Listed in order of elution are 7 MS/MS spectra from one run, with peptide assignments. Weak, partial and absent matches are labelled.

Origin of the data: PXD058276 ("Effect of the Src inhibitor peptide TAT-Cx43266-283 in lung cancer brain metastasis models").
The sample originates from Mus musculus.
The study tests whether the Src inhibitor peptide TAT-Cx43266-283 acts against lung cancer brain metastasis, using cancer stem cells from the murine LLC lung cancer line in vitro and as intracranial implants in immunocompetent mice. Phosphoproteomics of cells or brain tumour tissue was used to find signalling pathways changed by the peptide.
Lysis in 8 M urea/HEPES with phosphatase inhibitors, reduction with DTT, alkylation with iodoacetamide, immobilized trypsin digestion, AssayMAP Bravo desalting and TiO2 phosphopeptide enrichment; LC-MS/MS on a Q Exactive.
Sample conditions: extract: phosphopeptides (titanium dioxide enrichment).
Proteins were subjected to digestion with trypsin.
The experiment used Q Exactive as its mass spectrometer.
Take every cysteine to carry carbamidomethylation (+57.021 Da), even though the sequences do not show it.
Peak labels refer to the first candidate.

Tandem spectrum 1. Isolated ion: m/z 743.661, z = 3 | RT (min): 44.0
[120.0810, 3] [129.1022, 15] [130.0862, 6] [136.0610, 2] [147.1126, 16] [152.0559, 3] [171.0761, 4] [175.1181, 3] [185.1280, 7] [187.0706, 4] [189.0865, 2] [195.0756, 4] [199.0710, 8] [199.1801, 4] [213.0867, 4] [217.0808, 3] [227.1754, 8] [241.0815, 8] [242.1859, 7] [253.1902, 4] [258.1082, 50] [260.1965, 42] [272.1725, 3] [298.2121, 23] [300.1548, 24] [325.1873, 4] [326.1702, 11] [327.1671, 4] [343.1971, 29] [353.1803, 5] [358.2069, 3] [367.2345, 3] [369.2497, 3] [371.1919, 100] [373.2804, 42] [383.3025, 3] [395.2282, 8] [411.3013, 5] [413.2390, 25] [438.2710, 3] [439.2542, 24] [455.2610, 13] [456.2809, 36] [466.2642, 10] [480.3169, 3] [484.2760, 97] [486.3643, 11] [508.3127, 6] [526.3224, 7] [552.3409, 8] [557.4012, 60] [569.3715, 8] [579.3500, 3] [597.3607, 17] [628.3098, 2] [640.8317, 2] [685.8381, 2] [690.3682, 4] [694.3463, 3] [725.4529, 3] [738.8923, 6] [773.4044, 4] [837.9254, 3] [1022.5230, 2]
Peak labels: 147.1126 [y(1)], 129.1022 [y(1)-H2O], 455.2610 [y(4)], 241.0815 [b(2)], 738.8923 [y(13) 2+], 130.0862 [y(1)-NH3], 773.4044 [y(14)-H3PO4 2+], 213.0867 [a(2)], 690.3682 [y(12) 2+], 837.9254 [y(15)-H3PO4 2+], 358.2069 [y(3)], 640.8317 [y(11) 2+]
Peptide: [-17.0265]-QEESES[+79.9663]PVDRPLTENPPNK (0.90)
Intensity explained: 10%
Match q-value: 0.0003
Taxon: Mus musculus
Precursor neutral mass: 2227.961 Da

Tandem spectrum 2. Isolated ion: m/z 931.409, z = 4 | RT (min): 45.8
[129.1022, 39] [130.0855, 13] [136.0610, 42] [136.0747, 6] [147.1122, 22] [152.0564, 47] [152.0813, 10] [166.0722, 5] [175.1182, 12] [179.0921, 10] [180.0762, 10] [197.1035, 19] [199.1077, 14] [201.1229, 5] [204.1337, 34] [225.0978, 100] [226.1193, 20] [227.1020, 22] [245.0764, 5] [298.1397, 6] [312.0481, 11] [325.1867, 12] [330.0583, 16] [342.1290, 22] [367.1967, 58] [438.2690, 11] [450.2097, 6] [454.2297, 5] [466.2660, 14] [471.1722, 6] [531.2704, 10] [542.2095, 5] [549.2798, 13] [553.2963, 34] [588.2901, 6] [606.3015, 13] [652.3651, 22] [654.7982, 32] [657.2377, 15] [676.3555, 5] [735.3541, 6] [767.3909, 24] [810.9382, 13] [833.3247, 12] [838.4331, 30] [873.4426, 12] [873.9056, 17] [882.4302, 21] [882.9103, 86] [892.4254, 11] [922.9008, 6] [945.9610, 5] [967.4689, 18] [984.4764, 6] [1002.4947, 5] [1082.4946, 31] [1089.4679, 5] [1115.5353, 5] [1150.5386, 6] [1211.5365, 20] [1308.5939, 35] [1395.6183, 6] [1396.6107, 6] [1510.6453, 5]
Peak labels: 225.0978 [b(2)], 367.1967 [y(3)], 129.1022 [y(1)-H2O], 1308.5939 [y(12)], 204.1337 [y(2)], 553.2963 [y(5)], 654.7982 [y(12) 2+], 1082.4946 [y(10)], 838.4331 [y(8)], 767.3909 [y(7)], 342.1290 [PED internal], 147.1122 [y(1)], 652.3651 [y(6)], 227.1020 [PE internal], 226.1193 [PQ internal], 1211.5365 [y(11)], 197.1035 [a(2)], 967.4689 [y(9)], 657.2377 [PEDEAD internal], 466.2660 [y(4)], 199.1077 [PE-CO internal], 606.3015 [b(6)], 130.0855 [y(1)-NH3], 549.2798 [b(5)], 325.1867 [PQV internal], 531.2704 [b(5)-H2O], 1396.6107 [y(13) isotope], 471.1722 [PEDE internal], 984.4764 [b(10)-H2O], 450.2097 [b(4)], 588.2901 [b(6)-H2O], 136.0747 [imm. Y], 1395.6183 [y(13)], 1002.4947 [b(10)], 1510.6453 [y(14)], 542.2095 [PEDEA internal], 245.0764 [ED internal]
Peptide: HSPQVGPGLEKEDKADS[+79.9663]DLEDSPEDEADVSVYGK (0.85); else HSPQVGPGLEKEDKADSDLEDS[+79.9663]PEDEADVSVYGK (0.10)
Intensity explained: 65%
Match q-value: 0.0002
Taxon: Mus musculus
Precursor neutral mass: 3721.607 Da

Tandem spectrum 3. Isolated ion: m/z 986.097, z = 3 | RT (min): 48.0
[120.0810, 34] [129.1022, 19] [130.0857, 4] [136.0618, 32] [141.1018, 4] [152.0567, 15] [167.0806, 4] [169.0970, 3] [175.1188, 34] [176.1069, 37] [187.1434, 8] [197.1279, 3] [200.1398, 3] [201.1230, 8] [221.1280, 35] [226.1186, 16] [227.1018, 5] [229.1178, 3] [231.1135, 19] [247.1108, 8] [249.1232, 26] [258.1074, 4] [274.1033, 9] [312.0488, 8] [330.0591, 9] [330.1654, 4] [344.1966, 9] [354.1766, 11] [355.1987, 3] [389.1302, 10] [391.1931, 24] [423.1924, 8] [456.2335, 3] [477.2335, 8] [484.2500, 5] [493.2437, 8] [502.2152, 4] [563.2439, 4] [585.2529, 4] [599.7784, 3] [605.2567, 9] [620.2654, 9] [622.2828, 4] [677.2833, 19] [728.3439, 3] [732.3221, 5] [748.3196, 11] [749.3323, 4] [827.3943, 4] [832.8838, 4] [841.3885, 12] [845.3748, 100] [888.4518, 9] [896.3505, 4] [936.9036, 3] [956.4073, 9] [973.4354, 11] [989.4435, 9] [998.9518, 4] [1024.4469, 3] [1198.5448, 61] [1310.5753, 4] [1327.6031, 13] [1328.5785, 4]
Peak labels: 845.3748 [y(9)], 1198.5448 [y(12)], 221.1280 [a(2)], 120.0810 [imm. F], 175.1188 [y(1)], 249.1232 [b(2)], 391.1931 [y(3)], 231.1135 [b(2)-H2O], 677.2833 [y(7)], 226.1186 [PQ internal], 1327.6031 [y(13)], 841.3885 [y(16) 2+], 354.1766 [PQQ internal], 748.3196 [y(8)], 973.4354 [y(10)], 389.1302 [DSDA internal], 344.1966 [b(3)-H2O], 274.1033 [SDA internal], 620.2654 [y(6)], 956.4073 [y(10)-NH3], 423.1924 [y(9) 2+], 477.2335 [b(4)], 201.1230 [IS internal], 732.3221 [b(7)-H2O], 227.1018 [PE internal], 330.1654 [TID internal], 1310.5753 [y(13)-NH3], 563.2439 [y(5)], 832.8838 [y(16)-NH3 2+], 141.1018 [PA-CO internal], 728.3439 [y(14) 2+], 355.1987 [PEK internal], 169.0970 [PA internal], 599.7784 [y(12) 2+], 229.1178 [ID internal]
Peptide: FTIDSDAISASS[+79.9663]PEKEPQQPAGGGDTDR (0.60); else FTIDSDAISAS[+79.9663]SPEKEPQQPAGGGDTDR (0.15); else FTIDSDAIS[+79.9663]ASSPEKEPQQPAGGGDTDR (0.10); else FTIDS[+79.9663]DAISASSPEKEPQQPAGGGDTDR (0.10)
Taxon: Mus musculus
Precursor neutral mass: 2955.269 Da

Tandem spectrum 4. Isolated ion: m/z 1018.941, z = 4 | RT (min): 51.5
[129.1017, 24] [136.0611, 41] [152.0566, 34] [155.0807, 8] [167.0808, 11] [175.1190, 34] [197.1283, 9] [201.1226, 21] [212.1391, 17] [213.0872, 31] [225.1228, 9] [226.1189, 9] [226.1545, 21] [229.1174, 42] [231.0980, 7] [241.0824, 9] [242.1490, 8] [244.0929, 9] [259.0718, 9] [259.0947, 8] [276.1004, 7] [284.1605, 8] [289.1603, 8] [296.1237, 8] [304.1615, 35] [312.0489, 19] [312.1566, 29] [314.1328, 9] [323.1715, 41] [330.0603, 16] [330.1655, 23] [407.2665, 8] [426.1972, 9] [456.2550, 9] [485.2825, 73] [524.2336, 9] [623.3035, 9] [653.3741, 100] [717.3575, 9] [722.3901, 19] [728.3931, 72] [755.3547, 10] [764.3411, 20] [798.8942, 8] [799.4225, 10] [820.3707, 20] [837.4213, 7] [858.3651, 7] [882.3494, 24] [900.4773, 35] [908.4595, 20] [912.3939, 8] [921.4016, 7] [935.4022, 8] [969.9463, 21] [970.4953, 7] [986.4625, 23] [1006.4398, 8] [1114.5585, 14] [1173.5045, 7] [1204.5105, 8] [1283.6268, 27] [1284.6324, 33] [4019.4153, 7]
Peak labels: 653.3741 [y(6)], 485.2825 [y(4)], 229.1174 [b(2)], 175.1190 [y(1)], 312.1566 [b(3)-H2O], 330.1655 [b(3)], 201.1226 [a(2)], 764.3411 [y(15) 2+], 820.3707 [y(7)], 908.4595 [y(9)-H3PO4], 722.3901 [y(7)-H3PO4], 755.3547 [b(7)], 524.2336 [b(5)-H2O], 623.3035 [b(6)-H2O], 314.1328 [TPD internal], 426.1972 [PDVN internal], 296.1237 [TPD-H2O internal], 935.4022 [y(8)], 1006.4398 [y(9)], 912.3939 [y(18)-H2O 2+], 289.1603 [y(2)], 837.4213 [y(8)-H3PO4], 921.4016 [y(18) 2+]
Peptide: VETPDVNLDQEEEIQM[+15.9949]ETDEGQGGVNGHADS[+79.9663]PAPVNR (0.90)
Intensity explained: 41%
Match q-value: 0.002
Taxon: Mus musculus
Precursor neutral mass: 4071.735 Da

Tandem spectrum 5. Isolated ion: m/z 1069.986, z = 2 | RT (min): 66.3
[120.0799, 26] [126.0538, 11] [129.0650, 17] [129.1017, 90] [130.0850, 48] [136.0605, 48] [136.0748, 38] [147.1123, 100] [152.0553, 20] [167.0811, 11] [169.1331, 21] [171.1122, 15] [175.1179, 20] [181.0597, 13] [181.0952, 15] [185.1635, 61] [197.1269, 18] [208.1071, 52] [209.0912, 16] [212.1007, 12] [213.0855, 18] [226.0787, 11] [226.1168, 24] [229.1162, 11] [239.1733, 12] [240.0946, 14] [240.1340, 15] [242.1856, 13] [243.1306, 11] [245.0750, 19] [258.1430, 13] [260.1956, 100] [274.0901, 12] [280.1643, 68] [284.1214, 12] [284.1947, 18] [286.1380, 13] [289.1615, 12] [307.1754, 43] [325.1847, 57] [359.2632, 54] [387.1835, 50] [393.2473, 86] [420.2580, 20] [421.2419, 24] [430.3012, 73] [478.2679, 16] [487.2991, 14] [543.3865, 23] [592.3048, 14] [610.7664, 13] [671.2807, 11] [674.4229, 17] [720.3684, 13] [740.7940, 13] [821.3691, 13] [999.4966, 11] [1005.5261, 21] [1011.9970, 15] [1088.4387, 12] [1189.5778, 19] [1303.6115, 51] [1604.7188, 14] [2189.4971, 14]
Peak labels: 147.1123 [y(1)], 260.1956 [y(2)], 129.1017 [y(1)-H2O], 430.3012 [y(4)], 325.1847 [b(3)], 359.2632 [y(3)], 208.1071 [b(2)-H2O], 1303.6115 [y(12)-H3PO4], 130.0850 [y(1)-NH3], 307.1754 [b(3)-H2O], 421.2419 [b(4)-NH3], 226.1168 [b(2)], 543.3865 [y(5)], 1005.5261 [y(9)], 169.1331 [PV-CO internal], 420.2580 [b(4)-H2O], 245.0750 [DE internal], 1189.5778 [y(11)-H3PO4], 197.1269 [PV internal], 284.1947 [LAV internal], 674.4229 [y(6)], 209.0912 [b(2)-NH3], 478.2679 [b(5)-NH3], 171.1122 [IG internal], 592.3048 [b(6)-H2O], 720.3684 [b(7)-H2O], 242.1856 [y(2)-H2O], 286.1380 [IGD internal]
Peptide: QPVIGDQNS[+79.9663]DSDEMLAVLK (0.95)
Intensity explained: 56%
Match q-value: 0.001
Taxon: Mus musculus
Precursor neutral mass: 2137.957 Da

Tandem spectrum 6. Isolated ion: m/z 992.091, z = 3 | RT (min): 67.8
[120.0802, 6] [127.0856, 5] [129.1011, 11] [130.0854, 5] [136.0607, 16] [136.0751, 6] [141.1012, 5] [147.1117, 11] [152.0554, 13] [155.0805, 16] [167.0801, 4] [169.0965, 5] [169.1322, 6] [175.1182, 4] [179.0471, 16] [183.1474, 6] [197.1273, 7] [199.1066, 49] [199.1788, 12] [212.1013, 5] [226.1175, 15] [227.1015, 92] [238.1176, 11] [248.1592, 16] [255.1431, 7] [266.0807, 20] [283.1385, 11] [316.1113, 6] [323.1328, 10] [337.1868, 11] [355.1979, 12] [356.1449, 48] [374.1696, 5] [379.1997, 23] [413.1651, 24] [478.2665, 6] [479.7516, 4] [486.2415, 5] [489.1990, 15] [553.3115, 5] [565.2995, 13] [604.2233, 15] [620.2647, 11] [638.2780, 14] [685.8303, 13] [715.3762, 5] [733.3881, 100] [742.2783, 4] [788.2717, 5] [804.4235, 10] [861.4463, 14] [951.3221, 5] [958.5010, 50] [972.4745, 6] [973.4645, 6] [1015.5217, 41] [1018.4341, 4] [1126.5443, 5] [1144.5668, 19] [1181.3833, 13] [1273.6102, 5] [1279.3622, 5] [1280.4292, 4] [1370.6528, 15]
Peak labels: 733.3881 [y(7)], 227.1015 [PE internal], 958.5010 [y(10)], 199.1066 [PE-CO internal], 356.1449 [PEE internal], 1015.5217 [y(11)], 413.1651 [PEEG internal], 379.1997 [y(3)], 1144.5668 [y(12)], 155.0805 [GP internal], 248.1592 [y(2)], 489.1990 [PEFD internal], 604.2233 [PEFDD internal], 1370.6528 [y(14)], 226.1175 [PGA internal], 861.4463 [y(9)], 565.2995 [y(5)], 685.8303 [y(14) 2+], 355.1979 [PASV internal], 199.1788 [a(2)], 129.1011 [y(1)-H2O], 147.1117 [y(1)], 283.1385 [GPGA internal], 804.4235 [y(8)], 197.1273 [VP internal], 478.2665 [y(4)], 120.0802 [imm. F], 136.0751 [imm. Y], 316.1113 [EEG internal], 169.1322 [VP-CO internal], 127.0856 [GP-CO internal], 1273.6102 [y(13)], 1126.5443 [y(12)-H2O], 141.1012 [AP-CO internal], 130.0854 [y(1)-NH3], 374.1696 [PEF internal], 169.0965 [AP internal], 212.1013 [GPG internal], 479.7516 [y(10) 2+]
Peptide: LLPEFDDS[+79.9663]DYDDVPEEGPGAPASVMTK (0.75); else LLPEFDDSDY[+79.9663]DDVPEEGPGAPASVMTK (0.25)
Taxon: Mus musculus
Precursor neutral mass: 2973.251 Da

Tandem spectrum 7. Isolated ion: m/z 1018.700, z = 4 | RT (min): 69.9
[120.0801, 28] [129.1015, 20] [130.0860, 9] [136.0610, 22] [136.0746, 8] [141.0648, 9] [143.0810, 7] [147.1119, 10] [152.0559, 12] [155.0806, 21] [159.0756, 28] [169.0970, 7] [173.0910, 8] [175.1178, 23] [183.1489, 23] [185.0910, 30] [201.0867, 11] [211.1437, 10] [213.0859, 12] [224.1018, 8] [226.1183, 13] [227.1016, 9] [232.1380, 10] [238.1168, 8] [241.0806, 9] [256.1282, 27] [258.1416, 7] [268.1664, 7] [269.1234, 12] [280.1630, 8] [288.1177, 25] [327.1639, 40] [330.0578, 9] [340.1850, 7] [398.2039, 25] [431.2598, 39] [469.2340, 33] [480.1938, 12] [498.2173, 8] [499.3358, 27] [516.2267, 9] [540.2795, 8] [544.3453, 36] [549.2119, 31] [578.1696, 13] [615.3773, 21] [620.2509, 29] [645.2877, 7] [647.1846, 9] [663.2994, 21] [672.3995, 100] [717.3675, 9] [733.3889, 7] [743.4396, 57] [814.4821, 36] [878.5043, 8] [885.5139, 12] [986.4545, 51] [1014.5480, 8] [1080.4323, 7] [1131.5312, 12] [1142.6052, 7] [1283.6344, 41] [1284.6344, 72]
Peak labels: 672.3995 [y(7)], 743.4396 [y(8)], 431.2598 [y(4)], 544.3453 [y(5)], 814.4821 [y(9)], 159.0756 [b(2)], 120.0801 [imm. F], 288.1177 [b(3)], 615.3773 [y(6)], 663.2994 [b(6)], 129.1015 [y(1)-H2O], 1131.5312 [b(10)], 885.5139 [y(10)], 147.1119 [y(1)], 130.0860 [y(1)-NH3], 141.0648 [b(2)-H2O], 516.2267 [b(5)], 498.2173 [b(5)-H2O], 1014.5480 [y(11)], 340.1850 [PLE internal], 1142.6052 [y(13)], 645.2877 [b(6)-H2O], 268.1664 [PLG internal]
Peptide: SAELDFPLEEPDS[+79.9663]MGGDSGSMDEKDPLGAEAAAGALGQVK (0.35); else SAELDFPLEEPDSMGGDS[+79.9663]GSMDEKDPLGAEAAAGALGQVK (0.30); else SAELDFPLEEPDSMGGDSGS[+79.9663]MDEKDPLGAEAAAGALGQVK (0.25)
Taxon: Mus musculus
Precursor neutral mass: 4070.771 Da